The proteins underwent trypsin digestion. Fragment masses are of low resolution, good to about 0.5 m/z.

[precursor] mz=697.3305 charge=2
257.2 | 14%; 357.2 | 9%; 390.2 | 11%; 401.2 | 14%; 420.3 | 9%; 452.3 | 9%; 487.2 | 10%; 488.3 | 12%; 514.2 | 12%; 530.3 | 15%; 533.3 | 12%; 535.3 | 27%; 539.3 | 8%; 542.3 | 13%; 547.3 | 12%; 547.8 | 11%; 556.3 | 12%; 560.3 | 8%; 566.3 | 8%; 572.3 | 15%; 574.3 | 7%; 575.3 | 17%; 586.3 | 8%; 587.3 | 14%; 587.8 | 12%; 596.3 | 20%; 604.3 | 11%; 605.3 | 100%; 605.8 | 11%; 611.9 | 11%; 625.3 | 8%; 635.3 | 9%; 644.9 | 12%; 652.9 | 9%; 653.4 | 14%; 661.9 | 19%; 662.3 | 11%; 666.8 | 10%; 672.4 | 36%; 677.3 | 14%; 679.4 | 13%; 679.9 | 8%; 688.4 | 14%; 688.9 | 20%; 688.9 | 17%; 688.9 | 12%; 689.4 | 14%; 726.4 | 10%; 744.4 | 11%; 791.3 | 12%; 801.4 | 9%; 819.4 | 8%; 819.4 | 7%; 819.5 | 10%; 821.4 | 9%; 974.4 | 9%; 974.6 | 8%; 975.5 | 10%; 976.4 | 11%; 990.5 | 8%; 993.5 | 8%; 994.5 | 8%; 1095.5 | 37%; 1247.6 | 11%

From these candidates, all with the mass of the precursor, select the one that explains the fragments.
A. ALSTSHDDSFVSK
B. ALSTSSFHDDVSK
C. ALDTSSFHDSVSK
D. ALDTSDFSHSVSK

Option C: ALDTSSFHDSVSK. The counts of b and y ions that match are 3 for A, 4 for B, 14 for C and 11 for D.

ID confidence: near certain
Peak identities: b4 (401.2), y4 (420.3), b5 (488.3), y5 (535.3), y10²⁺ (547.8), b6 (575.3), y11²⁺ (605.3), y12²⁺ (661.9), y6 (672.4), prec-H2O²⁺ (688.4), y7-H2O (801.4), y7 (819.5), b9 (974.4), y9-H2O (975.5), y9-NH3 (976.4), y9 (993.5), b12 (1247.6)